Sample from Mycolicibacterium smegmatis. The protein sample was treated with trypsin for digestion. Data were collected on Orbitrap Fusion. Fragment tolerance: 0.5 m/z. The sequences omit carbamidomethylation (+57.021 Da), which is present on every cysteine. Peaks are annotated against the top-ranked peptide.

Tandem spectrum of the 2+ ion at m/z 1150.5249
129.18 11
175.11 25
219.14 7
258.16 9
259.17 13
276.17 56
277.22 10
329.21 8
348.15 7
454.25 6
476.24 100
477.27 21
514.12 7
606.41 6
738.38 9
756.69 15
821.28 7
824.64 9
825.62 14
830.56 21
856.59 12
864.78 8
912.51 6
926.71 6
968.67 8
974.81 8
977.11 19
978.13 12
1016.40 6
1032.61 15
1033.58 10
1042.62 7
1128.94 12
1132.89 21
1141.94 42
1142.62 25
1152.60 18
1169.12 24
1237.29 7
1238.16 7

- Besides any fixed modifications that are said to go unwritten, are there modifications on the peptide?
  No modification to report.

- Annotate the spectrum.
  175.11 -> y1, 276.17 -> y2, 738.38 -> y6, 1152.60 -> y9, 756.69 -> y13 2+, 856.59 -> y15 2+, 977.11 -> y17 2+, 219.14 -> b2, 348.15 -> b3, 258.16 -> y2-H2O, 259.17 -> y2-NH3, 1032.61 -> y18-H2O 2+, 476.24 -> y4 or b4, 1141.94 -> precursor-H2O 2+

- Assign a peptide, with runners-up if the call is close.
  FAEQLAEQGSSREEFDAETR
Confidence: confident

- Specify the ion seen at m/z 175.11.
  At m/z 175.11 the ion is y1, which denotes the last residue (R), charge 1+.